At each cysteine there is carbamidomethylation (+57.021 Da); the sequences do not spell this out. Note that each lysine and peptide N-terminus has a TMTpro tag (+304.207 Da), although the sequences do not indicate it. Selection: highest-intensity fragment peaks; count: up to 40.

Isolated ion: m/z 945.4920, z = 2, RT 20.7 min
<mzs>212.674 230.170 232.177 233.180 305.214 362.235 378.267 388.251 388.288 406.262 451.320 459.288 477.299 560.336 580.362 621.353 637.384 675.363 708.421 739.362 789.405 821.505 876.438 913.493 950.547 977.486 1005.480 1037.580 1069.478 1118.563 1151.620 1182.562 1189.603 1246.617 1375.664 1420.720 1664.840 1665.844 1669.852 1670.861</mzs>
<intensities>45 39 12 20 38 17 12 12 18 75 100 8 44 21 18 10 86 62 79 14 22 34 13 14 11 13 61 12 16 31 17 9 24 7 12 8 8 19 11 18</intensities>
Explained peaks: y1 451.320, y3 637.384, y4 708.421, b1 406.262, b4-CH4SO 675.363, b7-CH4SO 1005.480, b2 477.299, tag ion 305.214, y5 821.505, b8-CH4SO 1118.563, b9-CH4SO 1189.603, b5-CH4SO 789.405, b3-CH4SO 560.336, y2 580.362, y8 1151.620, b7 1069.478, b4 739.362, p-CH4SO²⁺ 913.493, b6-CH4SO 876.438, a1 378.267, y7 1037.580, b11-CH4SO 1375.664, y6 950.547, b8 1182.562, b2-H2O 459.288, y11-CH4SO 1420.720, b10-CH4SO 1246.617
Shortlist:
1) TAM[Oxidation]DNSEIAGEK (confidence 0.99)
Mods: oxidation on M3
Elemental formula: C66[13C]14H134N16[15N]4O29S
Share of listed intensity explained: 78%
Bond coverage: 10 of 11
Taxon: Rattus norvegicus
Neutral mass: 1888.969 Da

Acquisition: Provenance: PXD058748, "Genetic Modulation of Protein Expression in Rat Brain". The sample was prepared from Rattus norvegicus. Experimental condition: material: whole brain. enzyme=trypsin. Fragmentation: HCD; instrument: Orbitrap Fusion.